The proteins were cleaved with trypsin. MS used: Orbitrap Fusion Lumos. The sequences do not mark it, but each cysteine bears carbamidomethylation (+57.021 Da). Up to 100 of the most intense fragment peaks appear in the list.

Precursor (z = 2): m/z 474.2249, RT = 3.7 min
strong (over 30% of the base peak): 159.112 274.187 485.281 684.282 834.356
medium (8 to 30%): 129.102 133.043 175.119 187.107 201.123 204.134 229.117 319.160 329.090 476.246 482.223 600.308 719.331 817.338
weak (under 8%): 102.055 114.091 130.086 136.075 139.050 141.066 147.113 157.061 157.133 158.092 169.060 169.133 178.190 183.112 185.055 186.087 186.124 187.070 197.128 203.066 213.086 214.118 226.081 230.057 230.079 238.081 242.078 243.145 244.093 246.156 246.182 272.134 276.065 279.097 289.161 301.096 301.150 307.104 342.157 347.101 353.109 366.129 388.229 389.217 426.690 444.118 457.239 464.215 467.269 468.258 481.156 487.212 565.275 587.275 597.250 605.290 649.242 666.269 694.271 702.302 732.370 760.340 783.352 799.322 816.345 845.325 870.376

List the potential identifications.
IDNESDVR, probability 99%

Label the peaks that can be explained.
{"y7": 834.356, "y2": 274.187, "y6": 719.331, "y1": 175.119, "y7-NH3": 817.338, "b2": 229.117, "y4": 476.246, "a2": 201.123, "y5": 605.290, "y6-NH3": 702.302, "Imm-E": 102.055, "y5-H2O": 587.275, "y3": 389.217, "y1-NH3": 158.092, "y7-H2O": 816.345}

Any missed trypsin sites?
Missed cleavages: none.

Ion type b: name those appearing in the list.
b2.

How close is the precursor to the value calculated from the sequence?
The calculated m/z equals 474.2251; accordingly, the error equals -0.4 ppm.

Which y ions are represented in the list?
y1, y2, y3, y4, y5, y6 and y7.